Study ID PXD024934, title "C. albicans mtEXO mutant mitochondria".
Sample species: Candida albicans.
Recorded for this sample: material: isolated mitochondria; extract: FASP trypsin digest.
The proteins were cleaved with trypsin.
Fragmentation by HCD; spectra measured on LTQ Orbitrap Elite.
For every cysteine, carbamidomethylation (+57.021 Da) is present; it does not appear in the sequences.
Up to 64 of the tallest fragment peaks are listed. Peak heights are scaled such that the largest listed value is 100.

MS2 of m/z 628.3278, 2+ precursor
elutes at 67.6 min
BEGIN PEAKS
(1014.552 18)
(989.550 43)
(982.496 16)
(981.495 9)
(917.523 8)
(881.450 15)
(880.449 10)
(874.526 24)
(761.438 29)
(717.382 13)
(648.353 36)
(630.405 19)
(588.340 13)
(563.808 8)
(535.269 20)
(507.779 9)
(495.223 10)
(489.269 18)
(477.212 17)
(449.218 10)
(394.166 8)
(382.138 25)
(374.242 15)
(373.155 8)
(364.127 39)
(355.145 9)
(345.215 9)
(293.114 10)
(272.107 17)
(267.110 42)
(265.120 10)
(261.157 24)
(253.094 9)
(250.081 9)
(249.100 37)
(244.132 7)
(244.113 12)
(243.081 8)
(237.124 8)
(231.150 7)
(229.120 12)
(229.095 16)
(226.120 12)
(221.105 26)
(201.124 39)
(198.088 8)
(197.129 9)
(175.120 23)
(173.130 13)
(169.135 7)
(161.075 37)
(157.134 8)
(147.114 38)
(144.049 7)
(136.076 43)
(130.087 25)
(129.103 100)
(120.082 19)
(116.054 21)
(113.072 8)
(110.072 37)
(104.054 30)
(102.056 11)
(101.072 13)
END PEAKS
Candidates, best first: {"EHDLLLTMQR": 0.99}
Monoisotopic mass: 1254.6391 Da; Precursor error: +1.6 ppm; Explained intensity: 36%; Bond coverage: 7 of 9; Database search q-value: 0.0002; Taxon: Candida albicans; Precursor neutral mass: 1254.641 Da
Labelled peaks: 175.120 y1, 535.269 y4, 648.353 y5, 761.438 y6, 874.526 y7, 989.550 y8, 563.808 y9^2, 267.110 b2, 382.138 b3, 495.223 b4, 249.100 b2-H2O, 364.127 b3-H2O, 477.212 b4-H2O, 102.056 a1, 101.072 imm(Q), 104.054 imm(M), 110.072 imm(H)